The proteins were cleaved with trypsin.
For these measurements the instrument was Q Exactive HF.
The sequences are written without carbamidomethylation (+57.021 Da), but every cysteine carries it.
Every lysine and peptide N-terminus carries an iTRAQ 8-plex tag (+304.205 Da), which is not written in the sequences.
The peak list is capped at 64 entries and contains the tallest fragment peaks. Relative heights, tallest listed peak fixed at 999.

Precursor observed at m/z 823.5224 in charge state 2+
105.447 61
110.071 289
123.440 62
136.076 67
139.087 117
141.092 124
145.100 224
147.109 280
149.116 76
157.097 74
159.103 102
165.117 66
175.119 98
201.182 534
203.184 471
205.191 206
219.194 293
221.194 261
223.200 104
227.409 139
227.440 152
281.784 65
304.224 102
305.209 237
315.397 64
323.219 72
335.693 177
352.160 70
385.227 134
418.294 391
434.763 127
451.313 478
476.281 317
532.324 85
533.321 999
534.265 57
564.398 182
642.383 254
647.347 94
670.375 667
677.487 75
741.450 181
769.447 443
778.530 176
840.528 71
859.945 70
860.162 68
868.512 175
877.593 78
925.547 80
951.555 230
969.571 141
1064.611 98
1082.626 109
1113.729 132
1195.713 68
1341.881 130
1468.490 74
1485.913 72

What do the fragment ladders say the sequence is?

Charge 2+ and m/z 823.5224 put the neutral mass of the precursor at 1645.030 Da.

We read the y series from the C-terminus, starting from water plus a proton (19.018):
y1 451.313: +432.295 = K(+304.21)
y2 564.398: +113.085 = L/I
y3 677.487: +113.089 = L/I
y4 778.530: +101.043 = T
y5 877.593: +99.063 = V
y7 1113.729: +236.136 = perhaps H + V (order unknown)
What is left from the last y ion to MH+: 532.31 = perhaps D + L/I, or E + V, or M + P, or N + N, after taking off the terminal +304.21 (order unknown)

Start at 1.007 (a proton) and follow the b series from the N-terminus:
b1 418.294: +417.287 = L/I with the terminal +304.21
b2 533.321: +115.027 = D
b3 670.375: +137.054 = H
b4 769.447: +99.072 = V
b5 868.512: +99.065 = V
b6 969.571: +101.059 = T
Between the last b ion and the whole peptide (MH+ - H2O): 658.46 = a stretch that the mass alone does not identify

Spectrum assigned to LDHVVTIIK (calc. 1645.039 Da). Telling L from I takes more than these masses.

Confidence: 99%
Explained peaks:
b2 533.321
b3 670.375
y1 451.313
b4 769.447
b1 418.294
b6-H2O++ 476.281
imm(H) 110.071
a3 642.383
cleaved tag 305.209
b6-H2O 951.555
y2 564.398
a4 741.450
y4 778.530
b5 868.512
b6 969.571
b4++ 385.227
y7 1113.729
b5++ 434.763
b7 1082.626
y5 877.593
y3 677.487
internal DHV 352.160
b8 1195.713